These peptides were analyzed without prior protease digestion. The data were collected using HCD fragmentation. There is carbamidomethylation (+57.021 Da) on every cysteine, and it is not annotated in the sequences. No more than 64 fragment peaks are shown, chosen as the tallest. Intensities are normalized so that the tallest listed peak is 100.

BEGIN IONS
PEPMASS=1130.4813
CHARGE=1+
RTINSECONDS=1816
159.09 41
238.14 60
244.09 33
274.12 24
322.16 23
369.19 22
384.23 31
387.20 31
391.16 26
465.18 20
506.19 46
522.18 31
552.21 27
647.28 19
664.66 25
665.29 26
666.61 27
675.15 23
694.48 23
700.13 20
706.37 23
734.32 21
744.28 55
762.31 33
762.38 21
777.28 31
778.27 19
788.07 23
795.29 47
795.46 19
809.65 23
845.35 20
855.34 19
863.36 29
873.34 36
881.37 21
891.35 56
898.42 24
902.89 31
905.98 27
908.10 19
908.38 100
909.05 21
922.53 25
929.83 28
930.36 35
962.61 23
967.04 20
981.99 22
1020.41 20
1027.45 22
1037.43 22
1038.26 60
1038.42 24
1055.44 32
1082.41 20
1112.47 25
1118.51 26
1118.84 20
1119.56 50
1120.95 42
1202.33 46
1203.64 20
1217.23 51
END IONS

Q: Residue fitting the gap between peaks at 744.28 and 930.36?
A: Between the peaks lies a gap of 186.08, matching tryptophan (W), for which the residue mass is 186.08.

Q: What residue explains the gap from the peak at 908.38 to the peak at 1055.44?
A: The two peaks differ by 147.06; this matches phenylalanine (F), residue mass 147.07.

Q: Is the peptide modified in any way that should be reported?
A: Modifications to report: none.

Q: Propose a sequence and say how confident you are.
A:
1. ISWYDNEFG [99%]

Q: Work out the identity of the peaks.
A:
imm(W)	159.09
b3	387.20
NEF internal	391.16
WYD internal	465.18
DNEF internal	506.19
YDNE internal	522.18
b5-H2O	647.28
b5	665.29
y6	744.28
b6-NH3	762.31
b7-NH3	891.35
b7	908.38
y7	930.36
a8	1027.45
b8-H2O	1037.43
b8-NH3	1038.42
b8	1055.44
precursor-H2O	1112.47

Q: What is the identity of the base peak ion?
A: Identity of m/z 908.38: b7 - the first 7 residues (ISWYDNE), charge 1+.

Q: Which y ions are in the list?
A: y6 and y7.

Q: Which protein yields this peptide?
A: Glyceraldehyde-3-phosphate dehydrogenase (GAPDH, P04406), residues 311 to 319.

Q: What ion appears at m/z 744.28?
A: The annotation at m/z 744.28 is y6, which stands for the last 6 residues (YDNEFG), charge 1+.